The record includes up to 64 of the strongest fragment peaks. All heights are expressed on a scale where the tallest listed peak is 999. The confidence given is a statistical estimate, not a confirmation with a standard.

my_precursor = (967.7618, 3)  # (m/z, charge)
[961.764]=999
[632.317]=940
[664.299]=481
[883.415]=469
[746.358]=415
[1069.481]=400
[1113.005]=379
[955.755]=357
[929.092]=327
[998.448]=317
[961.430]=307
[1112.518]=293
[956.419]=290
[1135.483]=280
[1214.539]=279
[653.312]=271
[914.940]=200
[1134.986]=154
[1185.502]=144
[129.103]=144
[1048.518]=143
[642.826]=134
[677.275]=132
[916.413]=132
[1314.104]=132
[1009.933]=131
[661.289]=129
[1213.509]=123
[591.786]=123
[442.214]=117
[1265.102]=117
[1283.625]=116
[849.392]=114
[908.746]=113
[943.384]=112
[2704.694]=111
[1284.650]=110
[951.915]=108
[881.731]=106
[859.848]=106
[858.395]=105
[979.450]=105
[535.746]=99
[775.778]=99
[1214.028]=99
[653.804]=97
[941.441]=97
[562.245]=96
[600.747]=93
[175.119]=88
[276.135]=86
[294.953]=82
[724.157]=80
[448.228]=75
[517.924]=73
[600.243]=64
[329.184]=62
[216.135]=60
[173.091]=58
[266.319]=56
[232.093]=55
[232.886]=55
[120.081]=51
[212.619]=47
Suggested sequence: DGSSKSDHEELSGSSTNLADHNPSSWR as its M+1 isotope
Confidence: very likely, 90%
Formula: C117H178N38O49 | From protein: Homeobox protein Meis2 (MEIS2, O14770) | Measured neutral mass: 2900.264 Da (M+1 peak) | Residues the ladder does not order: G2-S6, H8-E9, S12-N17, P23-S24, S25-W26
Fragment annotation: 175.12 = y1; 448.23 = y3; 632.32 = y5; 746.36 = y6; 883.42 = y7; 442.21 = y7++; 998.45 = y8; 1069.48 = y9; 591.79 = y10++; 858.40 = y16++; 914.94 = y17++; 979.45 = y18++; 1112.52 = y20++; 929.09 = y26+++; 562.25 = b6; 677.28 = b7; 943.38 = b9; 1185.50 = b11; 859.85 = b17++; 916.41 = b18++; 951.92 = b19++; 1134.99 = b22++; 849.39 = y16-H2O++; 232.09 = a3; 961.43 = p-H2O+++; 961.76 = p-NH3+++; 216.14 = internal-SK; 329.18 = internal-TNL; 1135.48 = b22++ iso1

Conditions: Biological source: Homo sapiens. Proteins were proteolysed with trypsin. The technique used to fragment the peptides was HCD.